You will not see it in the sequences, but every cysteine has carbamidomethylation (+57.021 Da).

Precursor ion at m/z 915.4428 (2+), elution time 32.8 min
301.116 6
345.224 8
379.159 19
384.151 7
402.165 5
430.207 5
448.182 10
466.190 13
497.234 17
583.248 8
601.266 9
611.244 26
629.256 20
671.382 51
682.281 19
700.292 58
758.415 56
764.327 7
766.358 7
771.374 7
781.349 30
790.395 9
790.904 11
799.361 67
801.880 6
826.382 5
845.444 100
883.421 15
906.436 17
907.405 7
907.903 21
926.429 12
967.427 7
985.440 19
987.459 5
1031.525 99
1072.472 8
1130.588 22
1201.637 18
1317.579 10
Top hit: SYQSYAVWSSPTQVAR (very high)
PTMs: none; Chemical formula: C82H120N22O26; Theoretical neutral mass: 1828.8744 Da; Matched intensity: 81%; Backbone bonds with an ion: 10 of 15; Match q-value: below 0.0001; Neutral mass: 1828.871 Da; Order not shown by the fragments: S1-Y2, P11-Q13, V14-R16
Annotation:
301.116 6 ?
345.224 8 y3
379.159 19 b3
384.151 7 ?
402.165 5 ?
430.207 5 ?
448.182 10 b4-H2O
466.190 13 b4
497.234 17 ?
583.248 8 ?
601.266 9 ?
611.244 26 b5-H2O
629.256 20 b5
671.382 51 y6
682.281 19 b6-H2O
700.292 58 b6
758.415 56 y7
764.327 7 ?
766.358 7 ?
771.374 7 ?
781.349 30 b7-H2O
790.395 9 y14^2+
790.904 11 y14^2+ iso1
799.361 67 b7
801.880 6 ?
826.382 5 ?
845.444 100 y8
883.421 15 ?
906.436 17 precursor-H2O^2+
907.405 7 ?
907.903 21 ?
926.429 12 ?
967.427 7 b8-H2O
985.440 19 b8
987.459 5 ?
1031.525 99 y9
1072.472 8 b9
1130.588 22 y10
1201.637 18 y11
1317.579 10 ?

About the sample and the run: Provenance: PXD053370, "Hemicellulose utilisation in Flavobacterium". Species sampled: Flavobacterium sp. F52. Cultures harvested at mid-late growth, lysed by boiling in LDS buffer, single SDS-PAGE gel band excised, reduced/alkylated, trypsin digested; nanoLC-ESI-MS/MS on Orbitrap Fusion, 60 min gradient, 25 cm column; MaxQuant LFQ. The protein sample was treated with trypsin for digestion. Instrument | Orbitrap Fusion.